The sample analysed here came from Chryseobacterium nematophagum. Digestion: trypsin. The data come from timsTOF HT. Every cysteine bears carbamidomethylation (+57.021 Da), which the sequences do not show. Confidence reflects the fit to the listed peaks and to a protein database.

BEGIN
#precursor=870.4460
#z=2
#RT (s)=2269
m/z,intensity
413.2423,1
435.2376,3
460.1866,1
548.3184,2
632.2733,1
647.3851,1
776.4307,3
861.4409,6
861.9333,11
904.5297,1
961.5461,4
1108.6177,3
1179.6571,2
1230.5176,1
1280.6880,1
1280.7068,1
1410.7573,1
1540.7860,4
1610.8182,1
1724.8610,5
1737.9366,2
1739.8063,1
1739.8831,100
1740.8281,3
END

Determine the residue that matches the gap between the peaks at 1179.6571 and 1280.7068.
The residue matching the gap of 101.0497 is threonine (T), residue mass 101.0477.

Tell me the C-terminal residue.
Residue: arginine (R).

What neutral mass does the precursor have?
Subtract 1.00728 from the m/z and multiply the result by 2: 1738.877 Da.

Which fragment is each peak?
m/z 435.2376: y3
m/z 548.3184: y4
m/z 647.3851: y5
m/z 776.4307: y6
m/z 904.5297: y7
m/z 961.5461: y8
m/z 1108.6177: y9
m/z 1179.6571: y10
m/z 1280.7068: y11
m/z 1540.7860: y13
m/z 460.1866: b4
m/z 632.2733: b6
m/z 861.4409: precursor-H2O^2
m/z 861.9333: precursor-NH3^2
m/z 1739.8831: precursor

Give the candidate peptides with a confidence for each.
  QAMETAFGKEVLPYR | 0.99

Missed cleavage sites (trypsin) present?
Total missed: 1 (after K9).

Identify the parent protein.
Dipeptidase (D1632_11860, A0A3M7L6U5), residues 386 to 400 (shared; other genes: 1).

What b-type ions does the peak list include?
b4 and b6.

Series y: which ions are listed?
y3, y4, y5, y6, y7, y8, y9, y10, y11 and y13.